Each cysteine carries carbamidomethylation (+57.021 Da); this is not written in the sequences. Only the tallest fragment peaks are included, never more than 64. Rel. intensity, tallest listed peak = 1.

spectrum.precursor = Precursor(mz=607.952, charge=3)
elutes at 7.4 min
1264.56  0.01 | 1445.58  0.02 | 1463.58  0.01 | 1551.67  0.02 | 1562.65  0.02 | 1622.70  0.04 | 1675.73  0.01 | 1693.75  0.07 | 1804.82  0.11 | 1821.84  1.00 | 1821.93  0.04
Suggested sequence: KAASAEDRDDDDSSVIK, very likely, 90%
Mods: none | Formula: C72H120N22O33 | From protein: Uncharacterized protein (Amuc_0126, B2ULS6) | Location: 751-767 | Species: Akkermansia muciniphila | Neutral mass: 1820.834 Da
Ions assigned: {"1264.56": "y11", "1445.58": "b14-H2O", "1463.58": "b14", "1551.67": "y14", "1562.65": "b15", "1622.70": "y15", "1675.73": "b16", "1693.75": "y16", "1821.84": "prec"}

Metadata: The sample under study is from Akkermansia muciniphila ATCC BAA-835. Sample conditions: strain: ATCC BAA-835; treatment: monoculture; medium: BHI base medium; material: cell pellet; time: 24 h. Protease for the digest: trypsin. The spectra were recorded on timsTOF Pro.